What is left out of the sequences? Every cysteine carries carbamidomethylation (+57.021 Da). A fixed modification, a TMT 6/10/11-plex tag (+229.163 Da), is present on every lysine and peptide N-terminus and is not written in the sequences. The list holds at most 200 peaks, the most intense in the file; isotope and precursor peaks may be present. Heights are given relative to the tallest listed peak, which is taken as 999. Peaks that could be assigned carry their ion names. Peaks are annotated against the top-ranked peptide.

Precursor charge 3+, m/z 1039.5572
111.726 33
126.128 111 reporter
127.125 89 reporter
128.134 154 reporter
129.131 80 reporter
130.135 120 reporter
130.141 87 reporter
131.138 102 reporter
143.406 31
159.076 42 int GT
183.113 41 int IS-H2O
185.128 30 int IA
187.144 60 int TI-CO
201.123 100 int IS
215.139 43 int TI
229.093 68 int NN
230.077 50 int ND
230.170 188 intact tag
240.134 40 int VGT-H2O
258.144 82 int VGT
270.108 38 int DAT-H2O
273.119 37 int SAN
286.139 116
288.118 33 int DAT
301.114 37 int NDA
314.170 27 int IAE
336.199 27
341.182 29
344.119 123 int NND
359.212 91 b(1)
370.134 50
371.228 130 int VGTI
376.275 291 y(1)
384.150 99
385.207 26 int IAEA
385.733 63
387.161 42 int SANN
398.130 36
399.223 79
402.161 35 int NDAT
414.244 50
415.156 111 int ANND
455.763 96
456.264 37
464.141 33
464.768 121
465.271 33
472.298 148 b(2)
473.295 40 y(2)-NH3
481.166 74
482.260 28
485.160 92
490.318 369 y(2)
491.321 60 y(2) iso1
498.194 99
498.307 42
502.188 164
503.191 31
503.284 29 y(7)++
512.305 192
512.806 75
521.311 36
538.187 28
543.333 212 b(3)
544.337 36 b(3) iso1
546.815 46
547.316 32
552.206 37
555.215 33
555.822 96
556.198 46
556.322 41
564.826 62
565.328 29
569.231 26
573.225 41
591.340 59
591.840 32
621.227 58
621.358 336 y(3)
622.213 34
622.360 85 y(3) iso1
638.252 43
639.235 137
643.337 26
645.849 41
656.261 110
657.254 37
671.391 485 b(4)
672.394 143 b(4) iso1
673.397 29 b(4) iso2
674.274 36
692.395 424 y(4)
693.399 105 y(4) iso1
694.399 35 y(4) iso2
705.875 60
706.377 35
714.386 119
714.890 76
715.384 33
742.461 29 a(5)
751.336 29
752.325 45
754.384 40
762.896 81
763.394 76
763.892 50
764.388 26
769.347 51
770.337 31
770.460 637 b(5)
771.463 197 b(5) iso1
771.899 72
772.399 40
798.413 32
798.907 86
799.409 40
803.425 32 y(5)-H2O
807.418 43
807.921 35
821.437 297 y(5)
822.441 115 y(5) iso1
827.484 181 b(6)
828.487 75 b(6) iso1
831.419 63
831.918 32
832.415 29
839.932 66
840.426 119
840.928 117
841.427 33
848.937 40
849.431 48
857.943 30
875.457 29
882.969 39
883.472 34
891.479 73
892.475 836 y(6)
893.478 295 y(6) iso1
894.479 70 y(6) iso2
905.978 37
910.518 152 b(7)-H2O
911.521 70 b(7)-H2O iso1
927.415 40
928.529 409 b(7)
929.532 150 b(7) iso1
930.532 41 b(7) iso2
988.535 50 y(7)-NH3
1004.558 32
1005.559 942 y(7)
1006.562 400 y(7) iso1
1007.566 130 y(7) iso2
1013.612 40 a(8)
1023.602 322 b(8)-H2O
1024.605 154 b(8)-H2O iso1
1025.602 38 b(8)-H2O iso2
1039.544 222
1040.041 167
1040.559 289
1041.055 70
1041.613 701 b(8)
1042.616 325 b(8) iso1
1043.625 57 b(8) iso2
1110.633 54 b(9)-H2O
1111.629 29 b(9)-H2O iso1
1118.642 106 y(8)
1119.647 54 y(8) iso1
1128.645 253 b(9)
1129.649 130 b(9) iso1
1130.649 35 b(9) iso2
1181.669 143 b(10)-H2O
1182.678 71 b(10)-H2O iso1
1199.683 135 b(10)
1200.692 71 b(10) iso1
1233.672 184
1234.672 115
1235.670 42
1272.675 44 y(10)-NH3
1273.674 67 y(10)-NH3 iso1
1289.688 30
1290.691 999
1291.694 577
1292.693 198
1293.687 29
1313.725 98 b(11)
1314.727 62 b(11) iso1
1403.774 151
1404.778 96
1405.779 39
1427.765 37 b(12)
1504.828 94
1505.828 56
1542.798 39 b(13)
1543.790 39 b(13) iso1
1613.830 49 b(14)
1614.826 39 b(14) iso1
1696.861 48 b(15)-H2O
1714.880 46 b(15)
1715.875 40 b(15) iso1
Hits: {"EIAQVGTISANNDATIGNIIAEAMNK": 0.99}
PTMs: only the fixed ones
Chemical formula: C127[13C]8H228N34[15N]2O45S
Explained intensity: 62%
Cleavages seen: 23 of 25
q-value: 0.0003
Protein match: Chaperonin GroEL (groL, A0A6P1ZMB9)
Stretches of unproven order: I16-N18

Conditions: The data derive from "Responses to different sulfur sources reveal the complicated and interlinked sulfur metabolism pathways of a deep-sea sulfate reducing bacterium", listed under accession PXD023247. The sample was obtained from Oceanidesulfovibrio marinus. Sample conditions: run type: fraction series; strain: CS1; material: cells. The proteins had been digested by trypsin. Fragmentation: HCD; instrument: Q Exactive Plus.